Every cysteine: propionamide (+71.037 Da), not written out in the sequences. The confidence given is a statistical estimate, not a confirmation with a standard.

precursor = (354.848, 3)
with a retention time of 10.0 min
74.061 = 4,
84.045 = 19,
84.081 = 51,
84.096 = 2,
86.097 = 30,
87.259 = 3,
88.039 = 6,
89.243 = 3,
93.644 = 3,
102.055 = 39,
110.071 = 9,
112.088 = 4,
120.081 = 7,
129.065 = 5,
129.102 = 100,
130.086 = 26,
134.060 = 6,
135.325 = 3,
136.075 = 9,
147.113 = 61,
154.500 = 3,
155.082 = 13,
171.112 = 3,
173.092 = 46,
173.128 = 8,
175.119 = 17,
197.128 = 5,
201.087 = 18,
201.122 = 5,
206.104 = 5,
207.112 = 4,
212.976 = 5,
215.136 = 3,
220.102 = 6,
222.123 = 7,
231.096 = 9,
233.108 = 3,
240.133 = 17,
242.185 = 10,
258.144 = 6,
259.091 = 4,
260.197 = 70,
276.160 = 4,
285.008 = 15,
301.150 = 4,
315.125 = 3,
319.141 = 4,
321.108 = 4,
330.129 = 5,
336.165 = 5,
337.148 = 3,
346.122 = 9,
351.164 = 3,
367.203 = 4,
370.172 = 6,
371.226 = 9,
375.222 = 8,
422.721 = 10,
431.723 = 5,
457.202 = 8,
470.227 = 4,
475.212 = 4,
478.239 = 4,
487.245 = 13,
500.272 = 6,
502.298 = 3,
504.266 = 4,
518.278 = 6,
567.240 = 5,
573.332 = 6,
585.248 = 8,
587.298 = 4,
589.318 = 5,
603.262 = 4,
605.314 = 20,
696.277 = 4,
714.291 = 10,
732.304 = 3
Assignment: AEEKTEDLK
Assignment confidence: near certain
Also possible: none
Calculated monoisotopic mass: 1061.5241 Da
Matched intensity: 61%
Taxon: Bos taurus
Neutral mass: 1061.522 Da
Matched peaks: 74.06 y1 2+, 84.05 imm. E-H2O, 84.08 imm. K-NH3, 86.10 imm. L/I, 88.04 imm. D, 102.06 imm. E, 129.10 y1-H2O, 130.09 y1-NH3, 147.11 y1, 173.09 a2, 201.09 b2, 242.19 y2-H2O, 260.20 y2, 330.13 b3, 346.12 internal TED, 375.22 y3, 422.72 y7-H2O 2+, 504.27 y4, 587.30 y5-H2O, 605.31 y5

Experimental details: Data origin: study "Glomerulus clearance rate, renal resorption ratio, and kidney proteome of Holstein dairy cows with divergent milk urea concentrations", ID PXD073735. The sample analysed here came from Bos taurus. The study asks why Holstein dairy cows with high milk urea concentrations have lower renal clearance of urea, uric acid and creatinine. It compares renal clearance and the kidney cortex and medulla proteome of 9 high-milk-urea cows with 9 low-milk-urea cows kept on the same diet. The sample: strain: German Holstein; material: kidney cortex and medulla; medium: total mixed ration, 15% crude protein. Protease for the digest: trypsin. Data acquired on Q Exactive HF.